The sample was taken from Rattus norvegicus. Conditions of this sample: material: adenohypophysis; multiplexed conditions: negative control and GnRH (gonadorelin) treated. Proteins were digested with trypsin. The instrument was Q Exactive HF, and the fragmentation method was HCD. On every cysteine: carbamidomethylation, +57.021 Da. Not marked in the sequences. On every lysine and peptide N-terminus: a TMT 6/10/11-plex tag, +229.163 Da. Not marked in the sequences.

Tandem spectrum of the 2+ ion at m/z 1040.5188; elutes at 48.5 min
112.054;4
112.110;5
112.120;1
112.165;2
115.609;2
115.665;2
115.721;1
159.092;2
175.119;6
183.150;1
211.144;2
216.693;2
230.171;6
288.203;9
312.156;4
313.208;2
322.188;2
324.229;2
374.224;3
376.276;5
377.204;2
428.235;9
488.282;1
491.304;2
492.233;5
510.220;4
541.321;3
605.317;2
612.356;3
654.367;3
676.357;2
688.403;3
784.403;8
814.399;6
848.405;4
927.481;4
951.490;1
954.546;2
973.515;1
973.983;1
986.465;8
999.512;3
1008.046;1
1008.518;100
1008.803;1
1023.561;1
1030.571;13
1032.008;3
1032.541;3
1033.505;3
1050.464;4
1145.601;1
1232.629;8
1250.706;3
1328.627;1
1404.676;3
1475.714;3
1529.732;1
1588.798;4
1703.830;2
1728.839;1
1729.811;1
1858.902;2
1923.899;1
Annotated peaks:
* 175.119 = y1 +R
* 288.203 = y2 +L
* 488.282 = y4 +AE
* 688.403 = y6 +SL
* 1030.571 = y9 +GWV
* 1145.601 = y10 +D
* 1232.629 = y11 +S
* 1404.676 = y13 +GD
* 1475.714 = y14 +A
* 1588.798 = y15 +L
* 1703.830 = y16 +D
* 377.204 = b1 +M[Oxidation]
* 492.233 = b2 +D
* 605.317 = b3 +L
* 676.357 = b4 +A
* 848.405 = b6 +GD
* 1050.464 = b8 +SD
* 428.235 = b2-CH4SO
* 541.321 = b3-CH4SO
* 612.356 = b4-CH4SO
* 784.403 = b6-CH4SO
* 986.465 = b8-CH4SO
* 1328.627 = b11-CH4SO
* 1728.839 = b15-CH4SO
* 1008.518 = prec-CH4SO++
* 1032.008 = prec-NH3++
* 159.092 = imm W
* 230.171 = tag ion
Candidate sequences:
* M[Oxidation]DLAGDSDGWVSLAELR	0.99
Formula: C86[13C]4H143N22[15N]O31S
Precursor mass error: +4.1 ppm
Backbone bonds with an ion: 11 of 16
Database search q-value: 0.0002
Measured neutral mass: 2079.023 Da